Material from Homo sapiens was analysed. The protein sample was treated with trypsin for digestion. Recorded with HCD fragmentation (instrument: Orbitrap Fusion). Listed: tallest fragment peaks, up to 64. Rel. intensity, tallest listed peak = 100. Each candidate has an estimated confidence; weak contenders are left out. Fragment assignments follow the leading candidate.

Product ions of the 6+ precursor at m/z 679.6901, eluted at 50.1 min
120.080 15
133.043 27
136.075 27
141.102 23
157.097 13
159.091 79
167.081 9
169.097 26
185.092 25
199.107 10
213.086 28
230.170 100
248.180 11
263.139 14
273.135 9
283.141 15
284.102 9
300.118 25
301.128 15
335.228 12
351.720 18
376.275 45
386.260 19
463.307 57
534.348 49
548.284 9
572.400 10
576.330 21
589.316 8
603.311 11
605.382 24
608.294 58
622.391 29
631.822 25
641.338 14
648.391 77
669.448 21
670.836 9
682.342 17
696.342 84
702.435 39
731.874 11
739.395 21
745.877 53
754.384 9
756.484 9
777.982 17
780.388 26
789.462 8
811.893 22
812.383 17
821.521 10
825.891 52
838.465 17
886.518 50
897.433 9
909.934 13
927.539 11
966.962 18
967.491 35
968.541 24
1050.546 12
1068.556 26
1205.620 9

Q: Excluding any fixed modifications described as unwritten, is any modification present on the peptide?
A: Affirmative: a TMT 6/10/11-plex tag on the N-terminus, carbamidomethylation on C12, a TMT 6/10/11-plex tag on K24 and a TMT 6/10/11-plex tag on K31.

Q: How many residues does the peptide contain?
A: Length: 31 residues.

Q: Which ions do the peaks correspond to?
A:
| m/z | ion |
|---|---|
| 376.28 | y1 +K[TMT6plex] |
| 463.31 | y2 +S |
| 534.35 | y3 +A |
| 605.38 | y4 +A |
| 702.44 | y5 +P |
| 351.72 | y5 2+ |
| 789.46 | y6 +S |
| 886.52 | y7 +P |
| 622.39 | y8 2+ +K[TMT6plex] |
| 777.98 | y11 2+ +PTI |
| 927.54 | y14 2+ +PDS |
| 576.33 | b3 +[TMT6plex]-AFQ |
| 739.40 | b4 +Y |
| 838.47 | b5 +V |
| 1068.56 | b7 +ET |
| 1205.62 | b8 +H |
| 603.31 | b8 2+ |
| 631.82 | b9 2+ +G |
| 696.34 | b10 2+ +E |
| 745.88 | b11 2+ +V |
| 825.89 | b12 2+ +C[Carbamidomethyl] |
| 909.93 | b14 2+ +PA |
| 966.96 | b15 2+ +N |
| 1050.55 | b7-H2O |
| 141.10 | int. PA-CO |
| 157.10 | int. SP-CO |
| 167.08 | int. SP-H2O |
| 169.10 | int. PA |
| 185.09 | int. SP |
| 199.11 | int. TP |
| 213.09 | int. PD |
| 263.14 | int. YV |
| 273.14 | int. NW-CO |
| 283.14 | int. PAN |
| 300.12 | int. PDS |
| 301.13 | int. NW |
| 572.40 | int. TIK[TMT6plex] |
| 669.45 | int. PTIK[TMT6plex] |
| 120.08 | imm. F |
| 133.04 | imm. C(cam) |
| 136.08 | imm. Y |
| 159.09 | imm. W |
| 230.17 | intact tag |

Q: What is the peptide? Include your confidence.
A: [TMT6plex]-AFQYVETHGEVC[Carbamidomethyl]PANWTPDSPTIK[TMT6plex]PSPAASK[TMT6plex] - confident, 99%